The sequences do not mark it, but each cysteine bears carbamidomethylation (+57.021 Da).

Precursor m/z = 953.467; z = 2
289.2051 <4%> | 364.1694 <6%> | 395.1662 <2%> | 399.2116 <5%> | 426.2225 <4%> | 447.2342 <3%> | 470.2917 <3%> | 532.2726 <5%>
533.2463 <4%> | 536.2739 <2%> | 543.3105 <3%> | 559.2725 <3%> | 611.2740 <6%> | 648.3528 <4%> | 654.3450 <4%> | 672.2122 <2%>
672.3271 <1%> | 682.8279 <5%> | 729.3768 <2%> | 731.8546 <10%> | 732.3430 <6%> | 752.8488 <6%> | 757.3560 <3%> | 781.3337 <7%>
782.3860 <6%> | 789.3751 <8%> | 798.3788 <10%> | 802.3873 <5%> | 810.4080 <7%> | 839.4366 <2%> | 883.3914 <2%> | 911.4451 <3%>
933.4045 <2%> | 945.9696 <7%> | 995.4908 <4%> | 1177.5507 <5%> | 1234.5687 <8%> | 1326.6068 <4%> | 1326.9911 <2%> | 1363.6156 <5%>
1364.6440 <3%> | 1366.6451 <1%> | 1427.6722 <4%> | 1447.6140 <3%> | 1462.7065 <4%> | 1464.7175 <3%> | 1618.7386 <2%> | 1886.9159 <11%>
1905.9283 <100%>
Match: SGSIVVEGHELHEEDIR [very strong]
Modified residues: none | Formula: C80H128N24O30 | Share of listed intensity explained: 54% | Bonds covered: 8 of 16 | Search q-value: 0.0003 | Source protein: Isoleucine--tRNA ligase, cytoplasmic (Iars1, Q8BU30) | Protein positions: 930-946
Peak annotations: y4 at 532.2726, y6 at 798.3788, y7 at 911.4451, y9 at 1177.5507, y10 at 1234.5687, y11 at 1363.6156, y12 at 1462.7065, y12^2 at 731.8546, b6 at 543.3105, b8 at 729.3768, b10 at 995.4908, b15 at 1618.7386, y6-NH3 at 781.3337, b7-H2O at 654.3450, parent at 1905.9283

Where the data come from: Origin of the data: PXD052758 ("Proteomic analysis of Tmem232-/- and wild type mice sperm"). Sample from Mus musculus. Sample details: material: sperm from caudal epididymis; time: 8 weeks old; multiplexed genotypes: Tmem232 knockout and wild type. Digestion protease: trypsin. MS/MS acquired on timsTOF Pro. Fragment m/z values are singly charged equivalents where a charge could be assigned, and as recorded otherwise.